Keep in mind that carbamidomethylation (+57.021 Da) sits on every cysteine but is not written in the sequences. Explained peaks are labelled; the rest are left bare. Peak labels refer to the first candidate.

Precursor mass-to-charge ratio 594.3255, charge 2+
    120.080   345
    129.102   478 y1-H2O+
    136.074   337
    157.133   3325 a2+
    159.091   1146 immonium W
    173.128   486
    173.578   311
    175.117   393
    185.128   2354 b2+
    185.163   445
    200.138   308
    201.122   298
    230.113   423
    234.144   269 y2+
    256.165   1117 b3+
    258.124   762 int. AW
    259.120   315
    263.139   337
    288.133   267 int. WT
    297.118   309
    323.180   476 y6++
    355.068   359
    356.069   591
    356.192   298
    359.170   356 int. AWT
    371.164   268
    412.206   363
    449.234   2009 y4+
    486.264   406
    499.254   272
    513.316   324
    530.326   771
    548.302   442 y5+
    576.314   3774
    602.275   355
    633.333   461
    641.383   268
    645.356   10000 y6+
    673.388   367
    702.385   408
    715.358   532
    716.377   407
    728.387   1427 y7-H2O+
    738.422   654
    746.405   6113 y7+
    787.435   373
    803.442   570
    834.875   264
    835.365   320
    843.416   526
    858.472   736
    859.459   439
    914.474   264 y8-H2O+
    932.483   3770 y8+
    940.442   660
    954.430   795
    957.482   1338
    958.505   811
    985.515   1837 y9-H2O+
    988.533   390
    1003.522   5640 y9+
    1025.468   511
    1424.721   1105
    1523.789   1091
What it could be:
- AIAWTPVSQSK 0.99
Calculated mass: 1186.6346 Da
Mass error: +1.5 ppm
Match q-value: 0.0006
Precursor neutral mass: 1186.636 Da
Termini: one end was not made by the enzyme

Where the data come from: The sample was prepared from Schaalia odontolytica. The sample was digested using trypsin. Instrument of acquisition: Orbitrap Fusion.